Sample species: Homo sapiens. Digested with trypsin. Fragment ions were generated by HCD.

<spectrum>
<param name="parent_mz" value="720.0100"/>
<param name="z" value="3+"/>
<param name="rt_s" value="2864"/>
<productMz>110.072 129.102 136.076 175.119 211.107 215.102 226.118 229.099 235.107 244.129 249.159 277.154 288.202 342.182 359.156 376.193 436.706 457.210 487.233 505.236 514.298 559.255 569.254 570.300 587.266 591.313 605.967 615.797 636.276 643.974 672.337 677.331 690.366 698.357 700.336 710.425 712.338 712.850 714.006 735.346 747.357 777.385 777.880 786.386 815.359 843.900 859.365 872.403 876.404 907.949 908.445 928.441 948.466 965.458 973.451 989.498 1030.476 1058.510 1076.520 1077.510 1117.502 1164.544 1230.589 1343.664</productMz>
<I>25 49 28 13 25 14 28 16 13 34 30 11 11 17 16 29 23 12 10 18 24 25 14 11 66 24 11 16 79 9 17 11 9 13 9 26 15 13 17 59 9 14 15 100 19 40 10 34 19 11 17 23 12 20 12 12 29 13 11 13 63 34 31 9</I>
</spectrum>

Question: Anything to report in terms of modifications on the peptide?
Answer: Yes. What should be reported: acetylation on the N-terminus.

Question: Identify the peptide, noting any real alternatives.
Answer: [+42.0106]-SVDKDPMLLSGTHVMEGSGR - very high

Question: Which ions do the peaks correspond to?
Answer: 175.12 is y1; 376.19 is y4; 505.24 is y5; 636.28 is y6; 735.35 is y7; 872.40 is y8; 436.71 is y8(2+); 973.45 is y9; 487.23 is y9(2+); 1030.48 is y10; 1117.50 is y11; 559.26 is y11(2+); 1230.59 is y12; 615.80 is y12(2+); 1343.66 is y13; 672.34 is y13(2+); 786.39 is y15(2+); 843.90 is y16(2+); 907.95 is y17(2+); 965.46 is y18(2+); 643.97 is y18(3+); 587.27 is b5; 815.36 is b7; 928.44 is b8; 712.34 is b13(2+); 777.39 is y15-H2O(2+); 777.88 is y15-NH3(2+); 211.11 is b2-H2O; 569.25 is b5-H2O; 714.01 is prec-H2O(3+); 215.10 is internal-VD; 229.10 is internal-PM; 244.13 is internal-DK; 342.18 is internal-PML; 359.16 is internal-DKD; 457.21 is internal-DPML; 110.07 is imm(H); 908.45 is y17(2+)+i